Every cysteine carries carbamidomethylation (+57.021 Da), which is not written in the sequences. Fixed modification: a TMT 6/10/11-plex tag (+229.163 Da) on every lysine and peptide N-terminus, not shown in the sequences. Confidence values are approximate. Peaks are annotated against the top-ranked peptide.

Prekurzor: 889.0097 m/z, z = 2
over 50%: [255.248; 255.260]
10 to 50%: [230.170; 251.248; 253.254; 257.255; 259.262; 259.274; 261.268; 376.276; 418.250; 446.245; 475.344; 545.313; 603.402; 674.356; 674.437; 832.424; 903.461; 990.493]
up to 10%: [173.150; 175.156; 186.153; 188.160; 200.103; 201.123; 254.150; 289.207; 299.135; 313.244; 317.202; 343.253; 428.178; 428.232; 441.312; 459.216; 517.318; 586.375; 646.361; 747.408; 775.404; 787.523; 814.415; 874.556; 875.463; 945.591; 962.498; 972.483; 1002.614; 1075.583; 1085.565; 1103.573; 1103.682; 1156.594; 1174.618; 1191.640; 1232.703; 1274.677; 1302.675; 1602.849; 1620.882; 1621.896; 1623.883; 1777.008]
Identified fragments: 376.276 (y1), 475.344 (y2), 603.402 (y3), 674.437 (y4), 787.523 (y5), 874.556 (y6), 945.591 (y7), 1002.614 (y8), 1232.703 (y10), 317.202 (b1), 446.245 (b2), 545.313 (b3), 674.356 (b4), 775.404 (b5), 832.424 (b6), 903.461 (b7), 990.493 (b8), 1103.573 (b9), 1174.618 (b10), 1302.675 (b11), 586.375 (y3-NH3), 428.232 (b2-H2O), 814.415 (b6-H2O), 972.483 (b8-H2O), 1085.565 (b9-H2O), 1156.594 (b10-H2O), 289.207 (a1), 418.250 (a2), 517.318 (a3), 646.361 (a4), 747.408 (a5), 875.463 (a7), 962.498 (a8), 1075.583 (a9), 1274.677 (a11), 1777.008 (precursor), 230.170 (intact tag)
Possible sequences:
1. SEVETGASLAQVK: 99%
Modifications: only the fixed ones
Elemental formula: C71[13C]8H135N17[15N]2O26
Precursor error: +0.8 ppm
Bonds covered: 12 of 12
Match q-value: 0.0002
Precursor neutral mass: 1776.005 Da
Residues whose order the peaks leave open: none

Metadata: Sample organism: Mytilus galloprovincialis. Experimental condition: material: oocytes; multiplexed conditions: seawater control, DMSO 1.5 M, ethylene glycol 1.5 M, each cryoprotectant with flash freezing or monitored slow freezing; fraction: 3. The sample was digested using trypsin. The instrument used was LTQ Orbitrap Elite.